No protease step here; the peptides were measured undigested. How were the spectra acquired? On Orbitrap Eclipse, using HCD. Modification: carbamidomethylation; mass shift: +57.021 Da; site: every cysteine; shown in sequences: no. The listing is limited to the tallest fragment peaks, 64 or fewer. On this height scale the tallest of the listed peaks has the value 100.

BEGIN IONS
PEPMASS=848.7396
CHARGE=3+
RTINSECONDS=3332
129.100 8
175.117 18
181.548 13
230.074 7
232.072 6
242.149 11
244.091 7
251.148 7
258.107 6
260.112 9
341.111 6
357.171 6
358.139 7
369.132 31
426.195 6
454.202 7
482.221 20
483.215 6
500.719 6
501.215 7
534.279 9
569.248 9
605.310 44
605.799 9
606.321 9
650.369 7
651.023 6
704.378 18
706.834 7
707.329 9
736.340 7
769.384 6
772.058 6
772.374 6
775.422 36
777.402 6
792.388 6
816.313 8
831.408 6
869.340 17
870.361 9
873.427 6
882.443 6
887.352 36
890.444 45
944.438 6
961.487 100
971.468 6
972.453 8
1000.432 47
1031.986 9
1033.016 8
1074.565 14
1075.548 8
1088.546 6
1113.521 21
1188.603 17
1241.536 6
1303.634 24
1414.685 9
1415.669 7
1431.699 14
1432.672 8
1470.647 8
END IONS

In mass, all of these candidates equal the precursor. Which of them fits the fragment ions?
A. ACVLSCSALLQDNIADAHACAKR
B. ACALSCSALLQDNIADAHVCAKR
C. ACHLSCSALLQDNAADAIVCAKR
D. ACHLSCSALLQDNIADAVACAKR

The peptide is ACHLSCSALLQDNIADAVACAKR (D). Matched b and y ion counts: 6 for A, 3 for B, 18 for C and 23 for D.

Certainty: very strong, 99%
Labelled peaks: {"175.117": "y1", "534.279": "y4", "605.310": "y5", "704.378": "y6", "775.422": "y7", "890.444": "y8", "961.487": "y9", "1074.565": "y10", "1188.603": "y11", "1303.634": "y12", "1431.699": "y13", "1031.986": "y19++", "1088.546": "y20++", "232.072": "b2", "369.132": "b3", "482.221": "b4", "569.248": "b5", "816.313": "b7", "887.352": "b8", "1000.432": "b9", "500.719": "b9++", "1113.521": "b10", "1470.647": "b13", "873.427": "y8-NH3", "1414.685": "y13-NH3", "869.340": "b8-H2O", "242.149": "LQ internal", "244.091": "QD internal", "251.148": "HL internal", "258.107": "ADA internal"}